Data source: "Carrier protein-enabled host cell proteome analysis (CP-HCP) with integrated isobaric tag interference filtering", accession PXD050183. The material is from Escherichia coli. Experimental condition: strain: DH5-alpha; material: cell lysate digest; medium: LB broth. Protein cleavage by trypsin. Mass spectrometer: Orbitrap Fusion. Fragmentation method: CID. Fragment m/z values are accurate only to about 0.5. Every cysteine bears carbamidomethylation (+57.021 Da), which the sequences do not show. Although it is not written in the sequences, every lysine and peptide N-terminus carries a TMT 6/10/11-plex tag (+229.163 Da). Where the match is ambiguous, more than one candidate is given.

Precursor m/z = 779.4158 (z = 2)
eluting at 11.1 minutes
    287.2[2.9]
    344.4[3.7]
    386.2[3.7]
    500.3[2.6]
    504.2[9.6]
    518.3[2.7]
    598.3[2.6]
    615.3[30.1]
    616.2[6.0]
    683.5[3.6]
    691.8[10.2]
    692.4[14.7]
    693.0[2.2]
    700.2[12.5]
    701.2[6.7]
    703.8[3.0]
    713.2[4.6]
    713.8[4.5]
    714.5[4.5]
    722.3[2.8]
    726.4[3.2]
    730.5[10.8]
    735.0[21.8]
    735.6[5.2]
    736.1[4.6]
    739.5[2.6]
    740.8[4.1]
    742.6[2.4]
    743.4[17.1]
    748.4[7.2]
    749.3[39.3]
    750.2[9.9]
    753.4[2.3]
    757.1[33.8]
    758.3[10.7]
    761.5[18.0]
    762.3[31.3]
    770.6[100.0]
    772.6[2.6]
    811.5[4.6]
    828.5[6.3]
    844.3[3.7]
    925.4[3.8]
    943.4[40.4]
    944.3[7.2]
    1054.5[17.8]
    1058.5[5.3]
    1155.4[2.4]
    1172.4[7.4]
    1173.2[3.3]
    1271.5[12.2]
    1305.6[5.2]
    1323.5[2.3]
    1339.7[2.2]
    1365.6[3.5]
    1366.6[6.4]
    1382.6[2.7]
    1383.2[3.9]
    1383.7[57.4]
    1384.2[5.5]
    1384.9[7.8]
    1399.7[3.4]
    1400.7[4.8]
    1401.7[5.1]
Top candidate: RNDVNPEITDR
Posterior probability: 99%
Other possibilities: n/a
Mass error: +3.9 ppm
Share of listed intensity explained: 50%
Bond coverage: 7 of 10
Measured neutral mass: 1556.817 Da
Fragment ions:
  386.2 b1
  500.3 b2
  504.2 y4
  598.3 b3-NH3
  615.3 b3
  692.4 b10^2
  713.2 y6-NH3
  730.5 y6
  770.6 precursor-H2O^2
  811.5 b5-NH3
  828.5 b5
  844.3 y7
  943.4 y8
  944.3 y8 M+1
  1054.5 b7
  1058.5 y9
  1155.4 y10-NH3
  1172.4 y10
  1173.2 y10 M+1
  1365.6 b10-H2O
  1366.6 b10-NH3
  1383.7 b10